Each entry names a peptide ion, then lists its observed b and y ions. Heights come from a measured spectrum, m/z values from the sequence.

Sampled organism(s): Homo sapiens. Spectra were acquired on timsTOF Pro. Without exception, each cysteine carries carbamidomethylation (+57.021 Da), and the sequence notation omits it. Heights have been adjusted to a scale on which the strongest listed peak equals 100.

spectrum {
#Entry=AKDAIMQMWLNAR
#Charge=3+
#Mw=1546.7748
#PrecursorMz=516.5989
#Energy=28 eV
Mass RelativeIntensity Ion
790.403 73 y6
758.387 35 b7
659.362 100 y5
630.328 41 b6
499.287 44 b5
473.283 65 y4
}

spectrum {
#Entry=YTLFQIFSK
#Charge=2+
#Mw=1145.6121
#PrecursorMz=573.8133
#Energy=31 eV
Mass RelativeIntensity Ion
983.556 76 y8
882.508 70 y7
769.424 60 y6
622.356 74 y5
494.297 49 y4
381.213 100 y3
}

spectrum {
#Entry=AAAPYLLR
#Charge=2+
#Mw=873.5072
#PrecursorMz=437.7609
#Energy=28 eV
Mass RelativeIntensity Ion
732.440 98 y6
661.403 66 y5
587.319 69 b6
564.350 74 y4
401.287 100 y3
}

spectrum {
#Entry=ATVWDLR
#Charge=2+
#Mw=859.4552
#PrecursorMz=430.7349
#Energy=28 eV
Mass RelativeIntensity Ion
789.425 12 y6
688.378 21 y5
589.309 100 y4
403.230 27 y3
288.203 16 y2
}

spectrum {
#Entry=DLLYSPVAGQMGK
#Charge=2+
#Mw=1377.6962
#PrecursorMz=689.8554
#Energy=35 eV
Mass RelativeIntensity Ion
1037.508 41 y10
874.445 89 y9
787.413 44 y8
592.298 76 b5
520.255 100 y5
463.233 58 y4
342.202 80 b3
335.175 80 y3
}

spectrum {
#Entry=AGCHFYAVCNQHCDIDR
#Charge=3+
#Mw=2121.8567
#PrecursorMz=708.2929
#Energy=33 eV
Mass RelativeIntensity Ion
1217.479 48 y9
1180.466 37 b10
1066.423 41 b9
1057.448 26 y8
974.880 31 b16^2
943.405 32 y7
917.891 59 y14^2
906.393 36 b8
860.824 87 b14^2
849.362 58 y13^2
815.346 31 y6
807.324 62 b7
775.827 31 y12^2
736.287 41 b6
723.296 69 b12^2
694.296 64 y11^2
678.288 69 y5
658.777 49 y10^2
609.243 38 y9^2
590.737 100 b10^2
573.224 73 b5
529.228 61 y8^2
518.257 64 y4
426.155 39 b4
403.230 86 y3
}

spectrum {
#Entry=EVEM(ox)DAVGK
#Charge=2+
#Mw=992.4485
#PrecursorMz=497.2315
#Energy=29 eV
Mass RelativeIntensity Ion
864.413 33 y8
765.345 70 y7
636.302 53 y6
505.196 64 b4
489.267 73 y5
374.240 80 y4
303.203 100 y3
204.134 100 y2
}